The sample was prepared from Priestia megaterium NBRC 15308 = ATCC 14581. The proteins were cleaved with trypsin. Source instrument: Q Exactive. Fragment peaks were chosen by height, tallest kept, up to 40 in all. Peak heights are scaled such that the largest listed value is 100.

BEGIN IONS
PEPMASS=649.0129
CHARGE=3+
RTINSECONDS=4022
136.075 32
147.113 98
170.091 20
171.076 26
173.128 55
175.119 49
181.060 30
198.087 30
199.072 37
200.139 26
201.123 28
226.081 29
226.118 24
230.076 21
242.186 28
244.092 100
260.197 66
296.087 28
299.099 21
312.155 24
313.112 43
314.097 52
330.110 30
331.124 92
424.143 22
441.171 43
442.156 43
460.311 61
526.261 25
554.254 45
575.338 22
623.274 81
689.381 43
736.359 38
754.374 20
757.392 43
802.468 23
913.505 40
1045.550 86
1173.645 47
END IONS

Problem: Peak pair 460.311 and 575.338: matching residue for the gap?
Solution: The peaks are 115.027 apart, matching aspartate (D) with residue mass 115.027.

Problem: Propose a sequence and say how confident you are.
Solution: QSDQLSIKDQLNDSLLK, 0.99

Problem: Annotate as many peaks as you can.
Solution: [(147.113, "y1+"), (173.128, "int LS-CO"), (198.087, "b2-H2O+"), (199.072, "b2-NH3+"), (201.123, "int LS"), (230.076, "int ND"), (242.186, "y2-H2O+"), (244.092, "int DQ"), (260.197, "y2+"), (313.112, "b3-H2O+"), (314.097, "b3-NH3+"), (331.124, "b3+"), (441.171, "b4-H2O+"), (442.156, "b4-NH3+"), (460.311, "y4+"), (554.254, "b5-H2O+"), (575.338, "y5+"), (689.381, "y6+"), (754.374, "b7-H2O+"), (802.468, "y7+"), (913.505, "y8-NH3+"), (1045.550, "y9+"), (1173.645, "y10+")]

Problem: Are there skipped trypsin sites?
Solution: Missed sites: 1, after K8.

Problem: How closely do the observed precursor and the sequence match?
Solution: A theoretical m/z of 649.0127 puts the error at +0.2 ppm.